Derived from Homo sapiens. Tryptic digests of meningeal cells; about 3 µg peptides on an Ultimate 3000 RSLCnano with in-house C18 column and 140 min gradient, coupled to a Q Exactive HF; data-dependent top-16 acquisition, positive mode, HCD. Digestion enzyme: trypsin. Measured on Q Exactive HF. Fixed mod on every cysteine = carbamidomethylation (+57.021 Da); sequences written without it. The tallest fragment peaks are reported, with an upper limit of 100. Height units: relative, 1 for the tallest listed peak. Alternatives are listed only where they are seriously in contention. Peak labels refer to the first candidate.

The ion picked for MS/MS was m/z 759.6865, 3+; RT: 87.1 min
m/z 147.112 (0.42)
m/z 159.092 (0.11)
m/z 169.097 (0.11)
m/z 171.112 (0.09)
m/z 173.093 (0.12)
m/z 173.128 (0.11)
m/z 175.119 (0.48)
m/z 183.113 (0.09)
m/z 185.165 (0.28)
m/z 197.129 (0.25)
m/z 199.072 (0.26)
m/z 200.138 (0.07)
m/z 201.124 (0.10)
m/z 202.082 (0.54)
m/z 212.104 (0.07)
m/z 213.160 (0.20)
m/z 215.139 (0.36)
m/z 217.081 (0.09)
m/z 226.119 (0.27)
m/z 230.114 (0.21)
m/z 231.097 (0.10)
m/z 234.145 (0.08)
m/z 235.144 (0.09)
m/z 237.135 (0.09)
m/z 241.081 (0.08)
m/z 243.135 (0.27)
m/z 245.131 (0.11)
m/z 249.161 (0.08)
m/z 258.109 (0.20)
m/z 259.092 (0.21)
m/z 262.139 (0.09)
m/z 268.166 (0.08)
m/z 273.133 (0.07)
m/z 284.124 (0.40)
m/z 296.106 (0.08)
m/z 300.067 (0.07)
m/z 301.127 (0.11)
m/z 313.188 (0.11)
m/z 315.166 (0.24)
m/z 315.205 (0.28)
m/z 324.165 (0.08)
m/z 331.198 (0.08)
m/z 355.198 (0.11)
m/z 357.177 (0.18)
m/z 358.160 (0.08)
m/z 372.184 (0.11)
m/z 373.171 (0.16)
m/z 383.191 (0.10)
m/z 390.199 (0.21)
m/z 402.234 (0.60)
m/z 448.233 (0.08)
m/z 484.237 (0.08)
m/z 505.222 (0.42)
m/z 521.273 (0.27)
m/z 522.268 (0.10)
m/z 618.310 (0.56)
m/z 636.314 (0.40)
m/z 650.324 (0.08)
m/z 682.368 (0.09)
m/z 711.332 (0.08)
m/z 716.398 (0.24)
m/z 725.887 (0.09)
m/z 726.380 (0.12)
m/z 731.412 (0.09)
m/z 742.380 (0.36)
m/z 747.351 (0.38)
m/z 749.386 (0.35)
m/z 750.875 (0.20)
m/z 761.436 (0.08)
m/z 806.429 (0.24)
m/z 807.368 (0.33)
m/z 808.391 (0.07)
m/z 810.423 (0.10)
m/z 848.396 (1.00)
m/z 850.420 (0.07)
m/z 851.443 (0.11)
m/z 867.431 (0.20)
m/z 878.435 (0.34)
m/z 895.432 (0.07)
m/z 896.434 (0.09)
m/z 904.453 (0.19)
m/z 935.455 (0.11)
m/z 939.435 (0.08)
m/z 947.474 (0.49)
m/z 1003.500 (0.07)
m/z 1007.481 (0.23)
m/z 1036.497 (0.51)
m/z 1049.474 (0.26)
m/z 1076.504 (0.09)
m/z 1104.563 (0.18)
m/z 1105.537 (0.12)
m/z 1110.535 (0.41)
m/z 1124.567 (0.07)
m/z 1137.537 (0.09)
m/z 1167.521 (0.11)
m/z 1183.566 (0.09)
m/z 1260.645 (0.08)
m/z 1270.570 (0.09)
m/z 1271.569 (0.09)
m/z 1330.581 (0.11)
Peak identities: 147.112 is y1 | 237.135 is b2 | 262.139 is y2 | 324.165 is b3 | 357.177 is internal IDQ | 358.160 is internal EID | 372.184 is y3-H2O | 373.171 is y3-NH3 | 390.199 is y3 | 505.222 is y4 | 618.310 is y5 | 636.314 is b7 | 747.351 is y6 | 749.386 is b8 | 848.396 is y7 | 878.435 is b9 | 947.474 is y8 | 1007.481 is b10 | 1110.535 is y9 | 1167.521 is b11 | 1270.570 is y10 | 1271.569 is y10 isotope | 1330.581 is b12
Possible peptides:
#1 VHSPSGALEECYVTEIDQDK	0.99
Elemental formula: C96H149N25O37S
Precursor error: +4.8 ppm
Intensity explained: 34%
Cleavages seen: 15 of 19
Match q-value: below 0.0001
From protein: Filamin-A (FLNA, P21333)
Location: 2368-2387
Neutral mass: 2276.038 Da